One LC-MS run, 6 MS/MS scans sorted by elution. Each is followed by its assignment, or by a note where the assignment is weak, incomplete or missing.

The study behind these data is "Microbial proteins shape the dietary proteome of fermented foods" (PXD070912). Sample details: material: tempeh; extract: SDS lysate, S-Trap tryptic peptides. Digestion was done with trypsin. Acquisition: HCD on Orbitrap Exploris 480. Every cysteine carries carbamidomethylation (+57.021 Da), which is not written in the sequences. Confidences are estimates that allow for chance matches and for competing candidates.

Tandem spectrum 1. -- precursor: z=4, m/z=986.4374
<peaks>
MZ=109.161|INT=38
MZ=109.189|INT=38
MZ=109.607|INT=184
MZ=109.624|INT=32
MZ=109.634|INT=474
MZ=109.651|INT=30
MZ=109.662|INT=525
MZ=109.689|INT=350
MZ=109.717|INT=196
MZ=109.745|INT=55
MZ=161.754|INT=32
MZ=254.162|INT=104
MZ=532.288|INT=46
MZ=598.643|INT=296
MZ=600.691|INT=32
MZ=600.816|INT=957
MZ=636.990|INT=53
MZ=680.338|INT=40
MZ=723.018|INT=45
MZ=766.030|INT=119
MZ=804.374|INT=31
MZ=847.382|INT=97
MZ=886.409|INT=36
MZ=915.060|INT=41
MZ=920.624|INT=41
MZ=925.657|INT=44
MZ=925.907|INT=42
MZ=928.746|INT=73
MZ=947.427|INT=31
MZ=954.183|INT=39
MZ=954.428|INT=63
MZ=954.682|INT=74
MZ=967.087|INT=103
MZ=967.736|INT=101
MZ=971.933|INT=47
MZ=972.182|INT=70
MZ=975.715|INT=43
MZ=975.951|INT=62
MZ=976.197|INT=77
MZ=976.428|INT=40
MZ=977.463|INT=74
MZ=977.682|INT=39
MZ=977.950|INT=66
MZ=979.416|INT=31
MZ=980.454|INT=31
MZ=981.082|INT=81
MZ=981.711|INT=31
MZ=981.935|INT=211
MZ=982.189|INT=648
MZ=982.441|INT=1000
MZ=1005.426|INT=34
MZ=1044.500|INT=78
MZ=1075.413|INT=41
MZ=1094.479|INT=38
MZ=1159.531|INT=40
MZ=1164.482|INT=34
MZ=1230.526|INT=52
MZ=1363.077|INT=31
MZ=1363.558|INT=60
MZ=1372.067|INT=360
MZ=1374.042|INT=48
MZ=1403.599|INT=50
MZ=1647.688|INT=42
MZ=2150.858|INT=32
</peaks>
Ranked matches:
#1 RPSHGKHEDDEDEDEEEDQPRPDHPPQRPSRPE (confidence 0.90)
Explained peaks: 254.162: b2, 532.288: y9^2+, 598.643: y15^3+, 600.816: y10^2+, 636.990: y16^3+, 723.018: y18^3+, 766.030: y19^3+, 804.374: y20^3+, 847.382: y21^3+, 928.746: y23^3+, 967.087: y24^3+, 981.935: parent-H2O^4+, 982.189: parent-NH3^4+, 982.441: parent-NH3^4+ M+1, 1005.426: y25^3+, 1044.500: b9, 1075.413: b18^2+, 1159.531: b10, 1230.526: y31^3+, 1363.558: b23-NH3^2+, 1372.067: b23^2+, 1403.599: b12, 1647.688: b14

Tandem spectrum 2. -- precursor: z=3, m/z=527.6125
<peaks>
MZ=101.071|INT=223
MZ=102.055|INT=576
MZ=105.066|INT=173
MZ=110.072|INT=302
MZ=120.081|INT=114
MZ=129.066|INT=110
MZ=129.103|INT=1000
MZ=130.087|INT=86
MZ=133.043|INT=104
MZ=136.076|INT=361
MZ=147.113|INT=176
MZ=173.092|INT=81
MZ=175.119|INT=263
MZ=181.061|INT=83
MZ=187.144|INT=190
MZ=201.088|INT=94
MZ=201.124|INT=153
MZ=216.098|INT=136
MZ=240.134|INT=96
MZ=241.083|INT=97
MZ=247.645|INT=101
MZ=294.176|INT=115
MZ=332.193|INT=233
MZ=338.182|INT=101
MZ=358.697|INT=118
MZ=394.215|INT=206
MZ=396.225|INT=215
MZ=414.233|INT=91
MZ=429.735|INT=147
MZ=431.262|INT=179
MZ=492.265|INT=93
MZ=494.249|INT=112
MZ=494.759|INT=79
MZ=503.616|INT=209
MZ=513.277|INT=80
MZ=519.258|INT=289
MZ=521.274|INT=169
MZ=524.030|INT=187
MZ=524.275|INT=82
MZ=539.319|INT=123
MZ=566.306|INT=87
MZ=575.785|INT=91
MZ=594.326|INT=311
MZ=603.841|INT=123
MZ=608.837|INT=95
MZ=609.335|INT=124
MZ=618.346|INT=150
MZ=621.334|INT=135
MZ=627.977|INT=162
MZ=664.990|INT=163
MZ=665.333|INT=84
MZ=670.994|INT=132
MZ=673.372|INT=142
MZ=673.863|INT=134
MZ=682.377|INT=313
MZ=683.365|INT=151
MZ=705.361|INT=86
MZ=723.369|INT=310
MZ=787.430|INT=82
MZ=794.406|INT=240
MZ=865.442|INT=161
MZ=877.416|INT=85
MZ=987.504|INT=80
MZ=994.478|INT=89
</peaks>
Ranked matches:
#1 KHHLAEAAEYVGQK (confidence 0.99)
Explained peaks: 101.071: imm(Q), 102.055: imm(E), 110.072: imm(H), 129.103: y1-H2O, 130.087: y1-NH3, 136.076: imm(Y), 147.113: y1, 294.176: b5^2+, 332.193: y3, 358.697: b6^2+, 394.215: b7^2+, 414.233: y4-NH3, 429.735: b8^2+, 431.262: y4, 575.785: b10^2+, 594.326: y5, 705.361: y6-H2O, 723.369: y6, 787.430: b7, 794.406: y7, 865.442: y8, 987.504: b9, 994.478: y9

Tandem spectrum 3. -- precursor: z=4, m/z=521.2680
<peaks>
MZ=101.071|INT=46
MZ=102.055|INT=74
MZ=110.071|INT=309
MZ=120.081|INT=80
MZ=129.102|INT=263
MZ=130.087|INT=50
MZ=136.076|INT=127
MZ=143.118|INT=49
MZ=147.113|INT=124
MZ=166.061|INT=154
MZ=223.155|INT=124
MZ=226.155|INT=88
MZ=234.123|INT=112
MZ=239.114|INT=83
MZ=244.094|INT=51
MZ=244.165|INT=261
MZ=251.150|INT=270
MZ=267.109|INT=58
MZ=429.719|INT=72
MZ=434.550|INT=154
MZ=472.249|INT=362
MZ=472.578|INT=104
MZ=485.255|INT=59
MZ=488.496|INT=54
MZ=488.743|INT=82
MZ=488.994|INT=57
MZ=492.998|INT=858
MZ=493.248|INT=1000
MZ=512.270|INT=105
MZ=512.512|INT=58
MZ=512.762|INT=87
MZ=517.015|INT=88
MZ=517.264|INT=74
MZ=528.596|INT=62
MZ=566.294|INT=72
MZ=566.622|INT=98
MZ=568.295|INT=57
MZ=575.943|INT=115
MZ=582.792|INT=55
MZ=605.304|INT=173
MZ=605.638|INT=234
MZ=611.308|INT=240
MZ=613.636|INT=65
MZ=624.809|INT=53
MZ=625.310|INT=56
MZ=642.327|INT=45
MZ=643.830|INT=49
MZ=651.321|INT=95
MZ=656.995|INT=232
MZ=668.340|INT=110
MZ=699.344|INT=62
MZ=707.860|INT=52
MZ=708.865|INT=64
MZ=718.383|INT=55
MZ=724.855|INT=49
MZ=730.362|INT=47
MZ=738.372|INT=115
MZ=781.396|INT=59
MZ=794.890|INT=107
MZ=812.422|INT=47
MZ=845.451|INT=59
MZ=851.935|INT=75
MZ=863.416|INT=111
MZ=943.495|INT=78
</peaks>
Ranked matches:
#1 EHISFSGIDGKPEDVLNPK (confidence 0.45)
Explained peaks: 102.055: a1, 110.071: imm(H), 120.081: imm(F), 129.102: y1-H2O, 130.087: y1-NH3, 147.113: y1, 226.155: y2-H2O, 239.114: a2, 244.165: y2, 267.109: b2, 517.015: parent-NH3^4+, 517.264: parent-NH3^4+ M+1, 568.295: y16^3+, 613.636: b17^3+, 699.344: b13^2+, 851.935: y16^2+

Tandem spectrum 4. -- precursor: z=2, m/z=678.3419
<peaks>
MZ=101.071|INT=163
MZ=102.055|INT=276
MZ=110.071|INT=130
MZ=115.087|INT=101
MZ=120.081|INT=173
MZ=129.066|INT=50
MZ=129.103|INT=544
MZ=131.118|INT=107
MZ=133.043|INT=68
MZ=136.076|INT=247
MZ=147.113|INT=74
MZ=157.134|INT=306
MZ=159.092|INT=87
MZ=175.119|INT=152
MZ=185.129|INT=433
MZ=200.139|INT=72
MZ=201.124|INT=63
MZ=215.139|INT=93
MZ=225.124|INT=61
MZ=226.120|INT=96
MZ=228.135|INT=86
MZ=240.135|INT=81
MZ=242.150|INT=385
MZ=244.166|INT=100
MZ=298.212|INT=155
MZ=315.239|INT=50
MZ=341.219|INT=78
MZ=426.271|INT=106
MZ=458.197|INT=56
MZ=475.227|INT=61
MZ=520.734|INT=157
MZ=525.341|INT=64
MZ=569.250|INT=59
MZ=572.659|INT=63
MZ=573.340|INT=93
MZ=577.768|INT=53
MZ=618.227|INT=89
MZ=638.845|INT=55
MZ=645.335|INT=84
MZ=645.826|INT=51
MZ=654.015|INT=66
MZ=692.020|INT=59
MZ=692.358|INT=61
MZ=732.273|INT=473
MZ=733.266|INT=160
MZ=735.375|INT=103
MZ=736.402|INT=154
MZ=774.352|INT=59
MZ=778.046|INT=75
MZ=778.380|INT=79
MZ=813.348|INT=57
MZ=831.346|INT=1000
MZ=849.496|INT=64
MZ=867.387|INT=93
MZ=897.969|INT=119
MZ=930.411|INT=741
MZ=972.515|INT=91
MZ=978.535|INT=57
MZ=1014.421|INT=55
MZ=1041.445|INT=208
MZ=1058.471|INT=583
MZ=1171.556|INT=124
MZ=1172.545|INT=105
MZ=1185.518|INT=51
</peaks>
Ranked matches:
#1 ALIQVVN(-17.03)CNGER (confidence 0.40)
#2 ALIQVVNCN(-17.03)GER (confidence 0.35)
Same sequence; the site is what is uncertain.
Explained peaks for the leading candidate: 101.071: imm(Q), 102.055: imm(E), 133.043: imm(C(cam)), 157.134: a2, 175.119: y1, 185.129: b2, 200.139: internal QV-CO, 228.135: internal QV, 242.150: internal IQ, 298.212: b3, 341.219: internal IQV, 426.271: b4, 458.197: y4-NH3, 475.227: y4, 520.734: y9-H2O^2+, 525.341: b5, 577.768: y10-NH3^2+, 618.227: y5-NH3, 732.273: y6, 831.346: y7, 930.411: y8, 1041.445: y9-NH3, 1058.471: y9, 1171.556: y10

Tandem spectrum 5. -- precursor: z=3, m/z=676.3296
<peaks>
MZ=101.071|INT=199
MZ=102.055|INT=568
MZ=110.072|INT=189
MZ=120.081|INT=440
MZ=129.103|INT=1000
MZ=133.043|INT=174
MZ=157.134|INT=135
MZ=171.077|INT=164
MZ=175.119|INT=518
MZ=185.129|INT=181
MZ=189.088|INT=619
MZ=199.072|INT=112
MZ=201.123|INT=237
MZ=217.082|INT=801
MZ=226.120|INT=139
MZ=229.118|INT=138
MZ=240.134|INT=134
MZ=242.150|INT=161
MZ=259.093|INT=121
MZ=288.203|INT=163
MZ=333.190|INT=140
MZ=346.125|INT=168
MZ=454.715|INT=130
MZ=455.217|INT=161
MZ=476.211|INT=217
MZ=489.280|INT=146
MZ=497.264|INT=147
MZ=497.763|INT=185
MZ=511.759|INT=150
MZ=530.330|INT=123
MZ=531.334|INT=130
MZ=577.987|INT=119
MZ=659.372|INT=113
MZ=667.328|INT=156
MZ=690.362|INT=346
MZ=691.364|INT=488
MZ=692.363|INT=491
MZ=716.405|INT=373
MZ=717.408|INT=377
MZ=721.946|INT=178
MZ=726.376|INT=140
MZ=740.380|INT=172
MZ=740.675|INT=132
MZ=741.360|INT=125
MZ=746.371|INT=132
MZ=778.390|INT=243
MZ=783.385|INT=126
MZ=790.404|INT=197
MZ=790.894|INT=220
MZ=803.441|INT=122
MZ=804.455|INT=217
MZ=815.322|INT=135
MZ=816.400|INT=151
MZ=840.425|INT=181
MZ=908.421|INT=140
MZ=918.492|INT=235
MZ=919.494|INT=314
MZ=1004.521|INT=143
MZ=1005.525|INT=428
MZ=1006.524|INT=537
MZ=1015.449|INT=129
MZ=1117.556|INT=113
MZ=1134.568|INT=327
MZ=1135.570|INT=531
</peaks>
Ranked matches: no confident match

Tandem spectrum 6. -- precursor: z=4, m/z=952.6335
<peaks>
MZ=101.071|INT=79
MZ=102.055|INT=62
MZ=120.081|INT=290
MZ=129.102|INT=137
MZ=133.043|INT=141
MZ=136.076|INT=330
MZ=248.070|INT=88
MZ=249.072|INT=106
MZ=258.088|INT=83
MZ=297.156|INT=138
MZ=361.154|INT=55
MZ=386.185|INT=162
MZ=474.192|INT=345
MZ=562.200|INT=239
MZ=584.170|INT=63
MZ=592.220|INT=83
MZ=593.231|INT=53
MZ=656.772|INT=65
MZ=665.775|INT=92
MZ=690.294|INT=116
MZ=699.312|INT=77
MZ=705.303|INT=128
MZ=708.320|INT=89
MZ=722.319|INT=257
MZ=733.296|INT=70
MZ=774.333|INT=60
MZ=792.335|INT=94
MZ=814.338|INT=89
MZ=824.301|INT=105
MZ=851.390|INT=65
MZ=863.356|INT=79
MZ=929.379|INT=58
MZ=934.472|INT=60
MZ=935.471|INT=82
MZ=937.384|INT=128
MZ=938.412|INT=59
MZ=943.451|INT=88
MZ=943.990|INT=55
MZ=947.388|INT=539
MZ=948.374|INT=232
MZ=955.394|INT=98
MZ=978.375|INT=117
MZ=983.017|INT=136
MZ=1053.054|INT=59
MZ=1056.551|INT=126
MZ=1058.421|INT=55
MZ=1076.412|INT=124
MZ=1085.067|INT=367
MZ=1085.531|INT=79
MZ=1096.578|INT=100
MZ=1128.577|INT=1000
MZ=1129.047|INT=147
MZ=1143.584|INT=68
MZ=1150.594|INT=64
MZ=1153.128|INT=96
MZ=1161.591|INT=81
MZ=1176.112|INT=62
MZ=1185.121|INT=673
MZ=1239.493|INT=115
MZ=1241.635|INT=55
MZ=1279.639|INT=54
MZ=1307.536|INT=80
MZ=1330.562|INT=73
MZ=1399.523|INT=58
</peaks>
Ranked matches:
#1 SCICALSYPAQCFCVDITDFCYEPCKPSEDD (confidence 0.90)
Explained peaks: 101.071: imm(Q), 102.055: imm(E), 120.081: imm(F), 133.043: imm(C(cam)), 136.076: imm(Y), 248.070: b2, 249.072: y2, 297.156: internal PAQ, 361.154: b3, 386.185: internal PCK, 474.192: y8^2+, 562.200: y5, 592.220: b5, 690.294: y6, 699.312: internal PCKPSE, 705.303: b6, 774.333: b7-H2O, 792.335: b7, 929.379: y8-H2O, 937.384: b8-H2O, 947.388: y8, 948.374: parent-NH3^4+, 955.394: b8, 1058.421: y9-H2O, 1076.412: y9, 1239.493: y10, 1399.523: y11